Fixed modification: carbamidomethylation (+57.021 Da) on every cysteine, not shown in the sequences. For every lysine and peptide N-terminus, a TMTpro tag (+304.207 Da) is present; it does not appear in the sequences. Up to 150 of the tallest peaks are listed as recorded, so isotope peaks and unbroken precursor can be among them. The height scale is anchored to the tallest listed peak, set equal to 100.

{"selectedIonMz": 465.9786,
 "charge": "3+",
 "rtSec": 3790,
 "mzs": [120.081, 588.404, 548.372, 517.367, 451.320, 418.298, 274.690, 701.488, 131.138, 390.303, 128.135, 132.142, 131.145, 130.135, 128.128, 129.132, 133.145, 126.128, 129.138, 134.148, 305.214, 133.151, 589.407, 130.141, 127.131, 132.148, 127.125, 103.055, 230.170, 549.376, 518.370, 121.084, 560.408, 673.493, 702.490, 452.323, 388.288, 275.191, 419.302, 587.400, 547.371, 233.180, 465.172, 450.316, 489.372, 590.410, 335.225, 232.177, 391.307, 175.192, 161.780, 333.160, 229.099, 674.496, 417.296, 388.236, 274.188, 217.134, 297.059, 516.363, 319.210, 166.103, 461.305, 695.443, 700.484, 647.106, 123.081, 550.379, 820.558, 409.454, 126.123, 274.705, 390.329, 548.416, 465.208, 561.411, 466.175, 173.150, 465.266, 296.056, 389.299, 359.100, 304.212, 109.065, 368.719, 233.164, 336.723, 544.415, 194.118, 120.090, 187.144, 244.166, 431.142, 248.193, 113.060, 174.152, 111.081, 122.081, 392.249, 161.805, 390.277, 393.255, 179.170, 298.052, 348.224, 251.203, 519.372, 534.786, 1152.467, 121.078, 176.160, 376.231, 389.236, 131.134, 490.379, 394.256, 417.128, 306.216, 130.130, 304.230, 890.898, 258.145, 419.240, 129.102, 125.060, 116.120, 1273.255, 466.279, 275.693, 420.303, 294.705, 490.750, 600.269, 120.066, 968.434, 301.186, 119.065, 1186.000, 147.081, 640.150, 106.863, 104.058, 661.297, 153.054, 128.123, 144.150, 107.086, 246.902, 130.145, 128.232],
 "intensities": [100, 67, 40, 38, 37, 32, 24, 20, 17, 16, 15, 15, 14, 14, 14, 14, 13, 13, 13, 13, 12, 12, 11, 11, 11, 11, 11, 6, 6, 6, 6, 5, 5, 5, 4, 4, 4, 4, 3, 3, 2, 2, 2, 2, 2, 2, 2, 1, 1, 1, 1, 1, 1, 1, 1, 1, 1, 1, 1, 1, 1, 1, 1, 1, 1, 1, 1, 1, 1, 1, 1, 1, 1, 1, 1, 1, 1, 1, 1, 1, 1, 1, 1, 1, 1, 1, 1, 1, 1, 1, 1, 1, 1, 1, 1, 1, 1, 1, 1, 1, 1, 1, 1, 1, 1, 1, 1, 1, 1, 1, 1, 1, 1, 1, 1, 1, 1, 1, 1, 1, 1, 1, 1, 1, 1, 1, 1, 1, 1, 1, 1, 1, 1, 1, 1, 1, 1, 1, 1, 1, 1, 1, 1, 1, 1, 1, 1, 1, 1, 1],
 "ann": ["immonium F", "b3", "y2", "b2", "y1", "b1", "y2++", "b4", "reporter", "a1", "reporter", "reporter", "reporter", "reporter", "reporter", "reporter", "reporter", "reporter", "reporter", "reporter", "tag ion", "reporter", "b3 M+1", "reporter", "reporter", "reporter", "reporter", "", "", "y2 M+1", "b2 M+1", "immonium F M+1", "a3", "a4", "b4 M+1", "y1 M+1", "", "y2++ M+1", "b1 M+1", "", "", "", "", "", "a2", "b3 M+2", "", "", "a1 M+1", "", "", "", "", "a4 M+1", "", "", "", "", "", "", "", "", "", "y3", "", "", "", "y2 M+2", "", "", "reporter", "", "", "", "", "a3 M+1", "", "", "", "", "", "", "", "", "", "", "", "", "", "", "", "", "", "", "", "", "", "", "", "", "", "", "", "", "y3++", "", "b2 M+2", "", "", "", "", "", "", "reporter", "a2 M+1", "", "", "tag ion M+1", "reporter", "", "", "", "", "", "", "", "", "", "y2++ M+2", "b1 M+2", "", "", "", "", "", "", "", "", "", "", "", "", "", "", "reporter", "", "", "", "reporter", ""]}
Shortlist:
#1 IVALFPK [confident, 99%]
Chemical formula: C56[13C]14H116N10[15N]4O14; Theoretical neutral mass: 1394.9147 Da; Cleavages seen: 6 of 6; Protein's organism: Homo sapiens

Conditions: This sample is of Homo sapiens origin. Experimental condition: strain: PC3; fraction: 5. Cleaved with trypsin. Setup: Q Exactive, HCD.